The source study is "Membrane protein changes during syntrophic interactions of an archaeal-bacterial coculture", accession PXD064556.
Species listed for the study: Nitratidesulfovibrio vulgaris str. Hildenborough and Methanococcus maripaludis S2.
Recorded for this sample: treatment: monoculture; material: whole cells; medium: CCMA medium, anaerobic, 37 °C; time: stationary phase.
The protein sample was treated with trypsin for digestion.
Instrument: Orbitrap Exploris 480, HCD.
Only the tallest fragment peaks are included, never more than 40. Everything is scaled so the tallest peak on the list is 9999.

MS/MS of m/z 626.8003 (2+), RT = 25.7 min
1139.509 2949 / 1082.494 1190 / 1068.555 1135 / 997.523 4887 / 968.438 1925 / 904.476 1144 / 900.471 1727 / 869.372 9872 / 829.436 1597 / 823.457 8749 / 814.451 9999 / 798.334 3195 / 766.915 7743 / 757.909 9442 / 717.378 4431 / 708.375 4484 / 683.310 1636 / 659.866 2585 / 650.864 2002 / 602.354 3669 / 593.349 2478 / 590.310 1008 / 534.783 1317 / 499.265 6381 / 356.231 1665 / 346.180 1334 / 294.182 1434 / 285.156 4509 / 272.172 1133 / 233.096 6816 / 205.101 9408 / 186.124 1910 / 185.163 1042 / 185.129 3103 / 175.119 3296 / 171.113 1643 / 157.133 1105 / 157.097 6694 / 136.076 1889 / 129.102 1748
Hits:
- LGNVADEEMFK (firm)
Modified residues: none; Precursor mass error: +4.4 ppm; Matched intensity: 21%; Backbone bonds with an ion: 7 of 10; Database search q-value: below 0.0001; Organism: Methanococcus maripaludis
Annotated peaks: y(1)-H2O+ 129.10, b(2)+ 171.11, b(3)+ 285.16, y(2)+ 294.18, y(5)+ 683.31, y(6)+ 798.33, y(7)+ 869.37, y(8)+ 968.44, y(9)+ 1082.49, y(10)+ 1139.51